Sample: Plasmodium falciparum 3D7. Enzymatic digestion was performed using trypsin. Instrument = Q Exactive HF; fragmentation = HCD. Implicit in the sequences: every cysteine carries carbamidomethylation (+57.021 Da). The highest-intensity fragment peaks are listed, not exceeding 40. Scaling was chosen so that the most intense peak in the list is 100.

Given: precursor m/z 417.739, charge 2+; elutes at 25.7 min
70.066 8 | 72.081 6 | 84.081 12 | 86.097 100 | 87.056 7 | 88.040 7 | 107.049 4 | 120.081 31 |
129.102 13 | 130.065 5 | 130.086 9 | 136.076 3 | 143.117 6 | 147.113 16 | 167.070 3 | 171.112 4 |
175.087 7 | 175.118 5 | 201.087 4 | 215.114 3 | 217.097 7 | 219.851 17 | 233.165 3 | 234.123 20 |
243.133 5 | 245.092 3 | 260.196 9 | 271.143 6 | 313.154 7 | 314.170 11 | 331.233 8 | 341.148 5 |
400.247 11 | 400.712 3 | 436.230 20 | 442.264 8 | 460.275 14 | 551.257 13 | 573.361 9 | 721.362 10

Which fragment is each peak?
{"y1 +K": 147.113, "y2 +L": 260.196, "y3 +A": 331.233, "y4 +E": 460.275, "y5 +I": 573.361, "y1-H2O": 129.102, "y1-NH3": 130.086, "y4-H2O": 442.264, "b2-NH3": 245.092, "a1": 87.056, "a2": 234.123, "int EA": 201.087, "int IE": 243.133, "int IEA": 314.170, "K-NH3 immonium": 84.081, "L/I immonium": 86.097, "F immonium": 120.081}

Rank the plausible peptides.
  NFIEALK 99%

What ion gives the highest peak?
The signal at m/z 86.097 is annotated L/I immonium: the immonium ion of leucine or isoleucine.

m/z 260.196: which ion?
The ion observed at m/z 260.196 is y2. It represents the last 2 residues (LK), charge 1+.